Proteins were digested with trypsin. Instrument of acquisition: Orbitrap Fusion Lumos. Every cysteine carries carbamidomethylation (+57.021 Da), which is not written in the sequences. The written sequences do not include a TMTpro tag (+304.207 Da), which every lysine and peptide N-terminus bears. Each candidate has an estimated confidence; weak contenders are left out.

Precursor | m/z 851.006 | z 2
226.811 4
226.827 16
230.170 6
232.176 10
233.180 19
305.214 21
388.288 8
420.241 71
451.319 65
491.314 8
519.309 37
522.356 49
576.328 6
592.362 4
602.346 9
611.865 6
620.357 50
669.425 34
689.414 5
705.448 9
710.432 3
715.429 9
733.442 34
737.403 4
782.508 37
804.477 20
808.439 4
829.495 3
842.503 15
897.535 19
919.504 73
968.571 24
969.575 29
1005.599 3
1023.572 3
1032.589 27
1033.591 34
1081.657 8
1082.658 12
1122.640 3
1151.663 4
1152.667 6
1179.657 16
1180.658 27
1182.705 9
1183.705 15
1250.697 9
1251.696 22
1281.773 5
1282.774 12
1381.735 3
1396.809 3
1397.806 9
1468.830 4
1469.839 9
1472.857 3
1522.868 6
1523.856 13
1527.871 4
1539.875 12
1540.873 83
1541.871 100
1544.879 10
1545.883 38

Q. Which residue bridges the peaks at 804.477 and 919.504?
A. The gap amounts to 115.027; the matching residue is aspartate (D) at residue mass 115.027.

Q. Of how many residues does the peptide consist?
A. A total of 10 residues.

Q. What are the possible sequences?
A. DVTIADLFAK
Match confidence: confident

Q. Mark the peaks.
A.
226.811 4 ?
226.827 16 ?
230.170 6 ?
232.176 10 ?
233.180 19 ?
305.214 21 intact tag
388.288 8 ?
420.241 71 b1+
451.319 65 y1+
491.314 8 a2+
519.309 37 b2+
522.356 49 y2+
576.328 6 ?
592.362 4 a3+
602.346 9 b3-H2O+
611.865 6 ?
620.357 50 b3+
669.425 34 y3+
689.414 5 ?
705.448 9 a4+
710.432 3 ?
715.429 9 b4-H2O+
733.442 34 b4+
737.403 4 ?
782.508 37 y4+
804.477 20 b5+
808.439 4 ?
829.495 3 ?
842.503 15 ?
897.535 19 y5+
919.504 73 b6+
968.571 24 y6+
969.575 29 y6+ isotope
1005.599 3 ?
1023.572 3 ?
1032.589 27 b7+
1033.591 34 b7+ isotope
1081.657 8 y7+
1082.658 12 ?
1122.640 3 ?
1151.663 4 a8+
1152.667 6 a8+ isotope
1179.657 16 b8+
1180.658 27 ?
1182.705 9 y8+
1183.705 15 ?
1250.697 9 b9+
1251.696 22 ?
1281.773 5 y9+
1282.774 12 ?
1381.735 3 ?
1396.809 3 ?
1397.806 9 ?
1468.830 4 ?
1469.839 9 ?
1472.857 3 ?
1522.868 6 ?
1523.856 13 ?
1527.871 4 ?
1539.875 12 ?
1540.873 83 ?
1541.871 100 ?
1544.879 10 ?
1545.883 38 ?

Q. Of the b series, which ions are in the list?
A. b1, b2, b3, b4, b5, b6, b7, b8 and b9.

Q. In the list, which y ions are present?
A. y1, y2, y3, y4, y5, y6, y7, y8 and y9.

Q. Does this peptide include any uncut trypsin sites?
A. None were missed.